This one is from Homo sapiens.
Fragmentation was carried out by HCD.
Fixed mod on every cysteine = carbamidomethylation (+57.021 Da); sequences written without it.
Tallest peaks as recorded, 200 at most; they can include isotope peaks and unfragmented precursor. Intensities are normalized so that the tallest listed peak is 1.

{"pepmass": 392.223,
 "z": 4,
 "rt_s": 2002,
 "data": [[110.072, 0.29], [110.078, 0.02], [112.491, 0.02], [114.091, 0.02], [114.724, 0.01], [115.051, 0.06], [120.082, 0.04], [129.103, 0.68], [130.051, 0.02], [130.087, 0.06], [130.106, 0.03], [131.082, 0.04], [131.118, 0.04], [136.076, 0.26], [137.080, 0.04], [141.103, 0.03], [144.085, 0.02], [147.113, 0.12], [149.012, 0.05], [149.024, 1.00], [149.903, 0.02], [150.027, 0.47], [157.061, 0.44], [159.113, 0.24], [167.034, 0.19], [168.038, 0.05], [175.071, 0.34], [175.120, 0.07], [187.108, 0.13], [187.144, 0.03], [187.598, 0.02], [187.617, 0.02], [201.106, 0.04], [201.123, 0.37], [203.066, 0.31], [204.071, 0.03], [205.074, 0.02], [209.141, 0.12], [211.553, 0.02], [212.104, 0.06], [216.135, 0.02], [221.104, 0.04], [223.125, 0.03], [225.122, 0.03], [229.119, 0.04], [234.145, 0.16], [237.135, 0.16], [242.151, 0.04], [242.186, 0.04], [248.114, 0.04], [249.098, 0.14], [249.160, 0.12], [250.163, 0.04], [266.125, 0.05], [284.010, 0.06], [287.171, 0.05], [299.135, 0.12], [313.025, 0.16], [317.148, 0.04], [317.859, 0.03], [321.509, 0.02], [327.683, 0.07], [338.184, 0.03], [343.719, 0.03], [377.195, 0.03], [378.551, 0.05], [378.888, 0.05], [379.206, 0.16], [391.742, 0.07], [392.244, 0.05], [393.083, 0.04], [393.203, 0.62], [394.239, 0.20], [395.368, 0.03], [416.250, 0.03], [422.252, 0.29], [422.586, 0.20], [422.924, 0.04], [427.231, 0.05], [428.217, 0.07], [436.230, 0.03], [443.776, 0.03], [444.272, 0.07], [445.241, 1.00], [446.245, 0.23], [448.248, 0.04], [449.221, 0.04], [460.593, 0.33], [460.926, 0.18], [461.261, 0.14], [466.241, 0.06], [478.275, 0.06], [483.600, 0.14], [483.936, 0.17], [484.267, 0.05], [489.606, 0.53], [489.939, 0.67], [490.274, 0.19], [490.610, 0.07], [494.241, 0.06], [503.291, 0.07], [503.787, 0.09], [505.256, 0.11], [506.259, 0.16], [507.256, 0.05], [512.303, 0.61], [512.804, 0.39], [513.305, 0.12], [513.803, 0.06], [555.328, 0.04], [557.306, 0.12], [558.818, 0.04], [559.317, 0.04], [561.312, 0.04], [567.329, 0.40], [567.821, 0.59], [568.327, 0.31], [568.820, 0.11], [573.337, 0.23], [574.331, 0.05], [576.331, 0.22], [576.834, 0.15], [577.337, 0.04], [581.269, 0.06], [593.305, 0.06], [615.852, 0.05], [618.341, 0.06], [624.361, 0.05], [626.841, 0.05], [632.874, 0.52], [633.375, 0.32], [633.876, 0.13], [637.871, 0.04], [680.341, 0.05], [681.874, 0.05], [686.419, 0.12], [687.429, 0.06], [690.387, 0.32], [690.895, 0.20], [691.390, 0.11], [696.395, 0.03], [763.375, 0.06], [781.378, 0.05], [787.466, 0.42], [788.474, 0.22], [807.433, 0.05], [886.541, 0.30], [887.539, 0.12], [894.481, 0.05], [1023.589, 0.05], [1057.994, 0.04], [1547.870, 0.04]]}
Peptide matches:
* VSDLQHVTLKPNSK | 99%
Mods: none | Elemental formula: C68H116N20O22 | Organism: Homo sapiens | Precursor neutral mass: 1564.863 Da | Stretches of unproven order: P11-N12
Fragment matches:
imm. H 110.072
y1-H2O 129.103
y1-NH3 130.087
y1-H2O isotope 130.106
y1 147.113
a2 159.113
int(SD-CO) 175.071
b2 187.108
int(VT) 201.123
int(SD) 203.066
int(SD) isotope 204.071
int(HV-CO) 209.141
int(PN) 212.104
y2-H2O 216.135
y4++ 223.125
int(DL) 229.119
y2 234.145
int(HV) 237.135
int(LQ) 242.151
int(LK) 242.186
int(QH) 266.125
y5++ 287.171
int(PNS) 299.135
int(HVT) 338.184
y6++ 343.719
y7++ 394.239
y11+++ 422.252
y11+++ isotope 422.586
y11+++ 2nd isotope 422.924
y4-H2O 427.231
y4-NH3 428.217
y8++ 443.776
y4 445.241
y4 isotope 446.245
y12+++ 460.593
y12+++ isotope 460.926
y12+++ 2nd isotope 461.261
int(QHVT) 466.241
int(LQHV) 478.275
y13+++ 489.606
y13+++ isotope 489.939
y13+++ 2nd isotope 490.274
y13+++ 3rd isotope 490.610
int(DLQH) 494.241
y9-H2O++ 503.291
y9-NH3++ 503.787
y9++ 512.303
y9++ isotope 512.804
y9++ 2nd isotope 513.305
y9++ 3rd isotope 513.803
y5-H2O 555.328
y10-H2O++ 567.329
y10-NH3++ 567.821
y10-NH3++ isotope 568.327
y5 573.337
y10++ 576.331
y10++ isotope 576.834
y10++ 2nd isotope 577.337
y11-NH3++ 624.361
y11++ 632.874
y11++ isotope 633.375
y11++ 2nd isotope 633.876
b6 680.341
y12-NH3++ 681.874
y6 686.419
y12++ 690.387
y12++ isotope 690.895
y7 787.466
y7 isotope 788.474
y8 886.541
y8 isotope 887.539
y9 1023.589